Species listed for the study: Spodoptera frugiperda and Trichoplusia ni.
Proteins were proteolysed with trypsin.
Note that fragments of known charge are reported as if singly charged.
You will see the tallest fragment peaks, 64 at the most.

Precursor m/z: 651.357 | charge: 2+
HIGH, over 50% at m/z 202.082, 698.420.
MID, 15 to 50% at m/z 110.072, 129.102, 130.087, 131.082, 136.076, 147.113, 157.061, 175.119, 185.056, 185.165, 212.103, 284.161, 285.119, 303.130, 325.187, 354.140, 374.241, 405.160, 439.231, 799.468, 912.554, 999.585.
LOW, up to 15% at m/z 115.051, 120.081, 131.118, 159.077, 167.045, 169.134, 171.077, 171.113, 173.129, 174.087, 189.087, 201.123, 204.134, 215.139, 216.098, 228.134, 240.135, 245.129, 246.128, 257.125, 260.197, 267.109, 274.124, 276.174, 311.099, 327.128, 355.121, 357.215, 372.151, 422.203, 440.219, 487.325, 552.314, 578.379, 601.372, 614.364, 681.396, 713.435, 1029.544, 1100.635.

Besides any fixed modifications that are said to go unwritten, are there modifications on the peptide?
No, nothing to report.

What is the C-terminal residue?
The residue is lysine (K).

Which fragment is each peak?
y1 +K (147.113) | y2 +L (260.197) | y3 +N (374.241) | y4 +L (487.325) | y5 +N (601.372) | y6 +P (698.420) | y7 +T (799.468) | y8 +L (912.554) | y9 +S (999.585) | y10 +T (1100.635) | b2 +SN (202.082) | b3 +T (303.130) | y1-H2O (129.102) | y1-NH3 (130.087) | y3-NH3 (357.215) | y6-NH3 (681.396) | b2-NH3 (185.056) | b3-H2O (285.119) | b4-H2O (372.151) | a2 (174.087) | TS-H2O internal (171.077) | SL-CO internal (173.129) | TS internal (189.087) | SL internal (201.123) | PN internal (212.103) | LT internal (215.139) | NT internal (216.098) | NL internal (228.134) | PNL internal (325.187) | PNLN internal (439.231) | PNLNL internal (552.314)

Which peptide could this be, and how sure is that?
SNTSLTPNLNLK (very strong, 99%)

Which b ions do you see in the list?
b2 and b3.

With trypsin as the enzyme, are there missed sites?
None present.

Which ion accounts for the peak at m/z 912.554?
The peak at m/z 912.554 is y8: the last 8 residues (LTPNLNLK), charge 1+.

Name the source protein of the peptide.
Rabankyrin-5 (LOC118274520, A0A9R0EP20, Spodoptera frugiperda), residues 589 to 600; the same sequence is also encoded elsewhere (other genes: 1).